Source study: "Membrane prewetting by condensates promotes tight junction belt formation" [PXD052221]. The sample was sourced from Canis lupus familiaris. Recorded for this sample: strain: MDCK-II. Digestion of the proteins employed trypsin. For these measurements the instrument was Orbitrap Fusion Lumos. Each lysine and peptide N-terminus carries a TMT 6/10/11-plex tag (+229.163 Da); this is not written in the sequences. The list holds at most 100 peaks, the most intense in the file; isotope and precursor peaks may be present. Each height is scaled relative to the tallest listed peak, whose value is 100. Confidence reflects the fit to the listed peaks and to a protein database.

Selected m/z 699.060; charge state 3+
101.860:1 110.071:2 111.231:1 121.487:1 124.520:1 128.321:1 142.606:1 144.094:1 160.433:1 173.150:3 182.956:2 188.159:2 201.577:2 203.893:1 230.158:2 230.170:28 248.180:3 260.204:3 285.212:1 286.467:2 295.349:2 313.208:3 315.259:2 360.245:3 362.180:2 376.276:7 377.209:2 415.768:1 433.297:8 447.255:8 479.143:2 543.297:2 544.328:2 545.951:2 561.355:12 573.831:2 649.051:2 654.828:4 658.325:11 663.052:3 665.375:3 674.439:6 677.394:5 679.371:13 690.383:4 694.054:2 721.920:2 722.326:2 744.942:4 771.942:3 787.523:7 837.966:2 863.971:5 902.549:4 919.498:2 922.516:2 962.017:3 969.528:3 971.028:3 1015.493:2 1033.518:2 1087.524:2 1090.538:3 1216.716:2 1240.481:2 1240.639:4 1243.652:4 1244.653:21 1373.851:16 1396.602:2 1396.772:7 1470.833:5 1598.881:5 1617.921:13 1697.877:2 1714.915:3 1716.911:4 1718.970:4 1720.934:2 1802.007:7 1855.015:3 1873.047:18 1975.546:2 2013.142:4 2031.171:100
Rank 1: M[+15.9949]TEDNKDLIQGK - confident
Modified residues: oxidation on M1
Calculated monoisotopic mass: 2094.1599 Da
Matched intensity: 35%
From protein: Protein disulfide-isomerase (PDIA3, A0A8C0NPX9)
Specificity: one end was not made by the enzyme
Interpreted peaks:
  230.170 intact tag
  1244.653 b7-CH4SO
  1373.851 y8
  1617.921 y10
  561.355 y3
  658.325 b4-CH4SO
  433.297 y2
  787.523 y5
  376.276 y1
  674.439 y4
  1598.881 b10-CH4SO
  1718.970 y11
  654.828 b7^2+
  744.942 y9^2+
  902.549 y6
  722.326 b4
  544.328 y3-NH3
  543.297 b3-CH4SO
  377.209 b1